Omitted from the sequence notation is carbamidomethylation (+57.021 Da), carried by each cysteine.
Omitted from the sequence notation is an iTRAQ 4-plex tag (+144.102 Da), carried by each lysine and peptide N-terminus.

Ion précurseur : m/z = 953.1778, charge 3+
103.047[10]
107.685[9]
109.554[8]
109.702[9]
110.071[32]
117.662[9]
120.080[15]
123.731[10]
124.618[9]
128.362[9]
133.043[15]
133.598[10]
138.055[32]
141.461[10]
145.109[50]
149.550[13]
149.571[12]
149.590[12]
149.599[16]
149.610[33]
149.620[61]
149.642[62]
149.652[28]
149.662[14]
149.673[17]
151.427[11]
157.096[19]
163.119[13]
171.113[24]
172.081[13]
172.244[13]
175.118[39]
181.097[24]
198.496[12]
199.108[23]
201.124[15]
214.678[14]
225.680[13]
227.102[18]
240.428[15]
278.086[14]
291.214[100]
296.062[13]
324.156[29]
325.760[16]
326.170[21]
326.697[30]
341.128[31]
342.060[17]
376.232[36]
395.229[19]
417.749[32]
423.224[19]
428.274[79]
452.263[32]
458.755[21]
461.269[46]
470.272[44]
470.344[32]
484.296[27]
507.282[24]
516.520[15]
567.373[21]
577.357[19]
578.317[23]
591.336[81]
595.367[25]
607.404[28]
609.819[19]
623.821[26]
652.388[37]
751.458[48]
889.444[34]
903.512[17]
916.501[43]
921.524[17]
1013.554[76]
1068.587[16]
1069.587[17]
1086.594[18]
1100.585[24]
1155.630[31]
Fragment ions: 291.214 y1 | 591.336 y3 | 428.274 y2 | 1013.554 y7 | 145.109 cleaved tag | 751.458 b6 | 461.269 b8-H2O++ | 470.272 b8++ | 916.501 y6 | 652.388 b5 | 376.232 b6++ | 110.071 H immonium | 417.749 b7-H2O++ | 326.697 b5++ | 324.156 int PPE | 623.821 b10++ | 595.367 b4 | 171.113 int PT-CO | 507.282 y7++ | 181.097 int PT-H2O | 1100.585 y8 | 199.108 int PT | 326.170 int PEV | 567.373 a4 | 458.755 y6++ | 423.224 int PPEV | 157.096 int GV | 577.357 b4-H2O | 227.102 int PE | 921.524 b8-H2O | 1069.587 b9-H2O 13C | 1068.587 b9-H2O | 133.043 C(cam) immonium | 120.080 F immonium | 201.124 int LS
Best candidate: LLSHGVTSFCPTLVTSPPEVYHK (confidence 99%)
Mods: only the fixed ones
Elemental formula: C125[13C]6H205N31[15N]2O36S
Calculated monoisotopic mass: 2856.5088 Da
Error: +1.0 ppm
Matched intensity: 56%
Bonds covered: 11 of 22
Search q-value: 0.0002
Protein's organism: Mus musculus
Neutral mass: 2856.512 Da

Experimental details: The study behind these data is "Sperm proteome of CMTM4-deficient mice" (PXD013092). The sample material stems from Mus musculus. Sample conditions: material: sperm; itraq mix: Cmtm4 knockout and wild type. The digesting enzyme was trypsin. Instrument = Q Exactive.